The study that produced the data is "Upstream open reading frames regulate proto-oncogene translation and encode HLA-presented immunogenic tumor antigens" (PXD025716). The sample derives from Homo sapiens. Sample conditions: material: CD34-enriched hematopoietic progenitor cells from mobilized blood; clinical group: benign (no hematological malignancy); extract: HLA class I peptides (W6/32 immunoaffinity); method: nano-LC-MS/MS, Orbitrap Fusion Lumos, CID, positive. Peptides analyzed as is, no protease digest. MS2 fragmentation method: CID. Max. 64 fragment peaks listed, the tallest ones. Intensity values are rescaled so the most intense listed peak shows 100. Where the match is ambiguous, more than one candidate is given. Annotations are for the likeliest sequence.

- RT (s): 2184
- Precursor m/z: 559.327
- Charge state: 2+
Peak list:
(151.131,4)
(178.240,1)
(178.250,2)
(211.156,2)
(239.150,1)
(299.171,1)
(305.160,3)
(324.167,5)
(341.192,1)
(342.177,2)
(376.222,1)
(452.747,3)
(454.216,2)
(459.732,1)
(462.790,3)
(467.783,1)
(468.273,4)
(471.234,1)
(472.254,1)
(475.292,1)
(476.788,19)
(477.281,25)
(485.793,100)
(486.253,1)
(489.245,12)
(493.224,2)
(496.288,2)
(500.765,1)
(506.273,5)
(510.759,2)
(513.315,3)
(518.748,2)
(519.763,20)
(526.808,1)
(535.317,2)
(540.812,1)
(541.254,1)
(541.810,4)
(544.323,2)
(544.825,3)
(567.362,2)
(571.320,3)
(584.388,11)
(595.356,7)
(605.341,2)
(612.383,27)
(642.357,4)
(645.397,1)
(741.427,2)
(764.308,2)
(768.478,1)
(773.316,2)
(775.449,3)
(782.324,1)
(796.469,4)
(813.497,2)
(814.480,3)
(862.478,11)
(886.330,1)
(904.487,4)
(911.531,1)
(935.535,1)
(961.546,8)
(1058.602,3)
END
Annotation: 506.273: y4 | 605.341: y5 +V | 775.449: y7 +GL | 862.478: y8 +S | 961.546: y9 +V | 513.315: b5 | 612.383: b6 +V | 796.469: b8 +PS | 476.788: b9(2+) +R | 305.160: y2-NH3 | 489.245: y4-NH3 | 239.150: b2-NH3 | 496.288: b5-NH3 | 595.356: b6-NH3 | 935.535: b9-NH3 | 467.783: b9-H2O(2+) | 468.273: b9-NH3(2+) | 584.388: a6 | 768.478: a8 | 341.192: int. PSR
Top hit: RVSGLVPSRF
Conf.: 99%
From protein: Transmembrane protein 107 (TMEM107, Q6UX40)
Protein positions: 3-12
Organism: Homo sapiens
Order taken from the database: G4-L5, P7-S8